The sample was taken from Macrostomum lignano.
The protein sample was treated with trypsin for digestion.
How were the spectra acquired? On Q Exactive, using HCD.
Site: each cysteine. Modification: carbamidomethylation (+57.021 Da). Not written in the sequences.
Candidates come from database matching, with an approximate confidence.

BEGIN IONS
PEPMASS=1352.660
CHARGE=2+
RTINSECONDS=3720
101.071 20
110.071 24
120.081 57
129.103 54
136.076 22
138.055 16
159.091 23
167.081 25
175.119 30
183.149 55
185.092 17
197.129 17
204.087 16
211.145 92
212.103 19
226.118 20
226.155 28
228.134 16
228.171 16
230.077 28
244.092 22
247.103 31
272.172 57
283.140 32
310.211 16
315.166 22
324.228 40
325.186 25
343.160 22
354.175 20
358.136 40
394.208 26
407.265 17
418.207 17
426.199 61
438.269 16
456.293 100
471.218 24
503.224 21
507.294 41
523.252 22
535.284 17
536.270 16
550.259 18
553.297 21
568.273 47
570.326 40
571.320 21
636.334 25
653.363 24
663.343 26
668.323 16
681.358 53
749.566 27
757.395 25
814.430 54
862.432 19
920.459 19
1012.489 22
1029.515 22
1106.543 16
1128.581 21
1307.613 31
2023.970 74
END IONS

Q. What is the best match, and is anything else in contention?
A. {"GGDQPLLPGQASYLSNWYWDALPR": "very strong, 99%"}

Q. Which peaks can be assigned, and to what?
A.
ion	m/z
Imm-Q	101.071
Imm-Y	136.076
Imm-W	159.091
y1	175.119
b3	230.077
y2	272.172
internal PGQ	283.140
internal LSN	315.166
internal PLL	324.228
internal PGQA	354.175
b4	358.136
y4	456.293
b6-18	550.259
b6	568.273
y5	571.320
a7	653.363
b7-18	663.343
b7	681.358
y6	757.395
y7	920.459
y17^2	1012.489
y8	1106.543
y10	1307.613
y17	2023.970

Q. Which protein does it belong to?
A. AMOP domain-containing protein (BOX15_Mlig017972g2, A0A267DMC0), residues 607 to 630; it is shared, with other genes numbering 4.

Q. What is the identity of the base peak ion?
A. The signal at m/z 456.293 is annotated y4: the last 4 residues (ALPR), charge 1+.

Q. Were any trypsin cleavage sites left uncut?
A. Missed cleavages: none.

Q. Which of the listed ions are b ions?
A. b3, b4, b6 and b7.